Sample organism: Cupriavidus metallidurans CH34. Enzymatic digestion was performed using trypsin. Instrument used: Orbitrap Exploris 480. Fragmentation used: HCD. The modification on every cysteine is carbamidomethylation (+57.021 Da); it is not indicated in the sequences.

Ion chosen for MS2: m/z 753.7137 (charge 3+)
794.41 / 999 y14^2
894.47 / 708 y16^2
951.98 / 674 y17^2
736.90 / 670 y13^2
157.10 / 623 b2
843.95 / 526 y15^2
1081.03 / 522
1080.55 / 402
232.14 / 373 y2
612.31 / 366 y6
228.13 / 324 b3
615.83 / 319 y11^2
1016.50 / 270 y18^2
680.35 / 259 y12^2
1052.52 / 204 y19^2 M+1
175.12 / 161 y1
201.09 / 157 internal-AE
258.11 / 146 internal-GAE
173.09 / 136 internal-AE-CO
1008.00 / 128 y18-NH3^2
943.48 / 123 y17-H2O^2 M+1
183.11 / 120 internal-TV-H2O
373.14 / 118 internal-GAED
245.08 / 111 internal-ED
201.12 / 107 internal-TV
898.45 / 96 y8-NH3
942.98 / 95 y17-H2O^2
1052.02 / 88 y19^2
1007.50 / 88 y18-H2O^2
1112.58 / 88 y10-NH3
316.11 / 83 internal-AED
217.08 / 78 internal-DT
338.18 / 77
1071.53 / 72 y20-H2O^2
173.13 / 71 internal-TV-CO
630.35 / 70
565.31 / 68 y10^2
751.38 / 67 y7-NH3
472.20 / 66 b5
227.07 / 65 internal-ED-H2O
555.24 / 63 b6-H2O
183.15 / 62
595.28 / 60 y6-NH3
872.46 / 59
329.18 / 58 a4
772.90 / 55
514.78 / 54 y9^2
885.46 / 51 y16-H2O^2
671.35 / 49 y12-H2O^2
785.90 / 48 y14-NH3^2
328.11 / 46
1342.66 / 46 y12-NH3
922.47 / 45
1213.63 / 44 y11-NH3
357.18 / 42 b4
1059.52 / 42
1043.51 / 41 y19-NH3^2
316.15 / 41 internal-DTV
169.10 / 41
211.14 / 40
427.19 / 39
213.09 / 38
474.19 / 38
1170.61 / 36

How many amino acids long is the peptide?
A total of 21 residues.

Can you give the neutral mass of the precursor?
2258.119 Da, which is the difference m/z − 1.00728 multiplied by 3.

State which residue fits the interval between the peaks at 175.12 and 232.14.
They sit 57.02 apart, and that matches glycine (G) (residue mass 57.02).

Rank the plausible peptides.
* VGAEDTVDLETTIFRPPGEGR (prob. 99%)

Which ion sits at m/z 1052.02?
What appears at m/z 1052.02 is y19^2, namely the last 19 residues (AEDTVDLETTIFRPPGEGR), charge 2+.

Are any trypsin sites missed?
No missed cleavages.

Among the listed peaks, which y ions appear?
y1, y2, y6, y9, y10, y11, y12, y13, y14, y15, y16, y17, y18 and y19.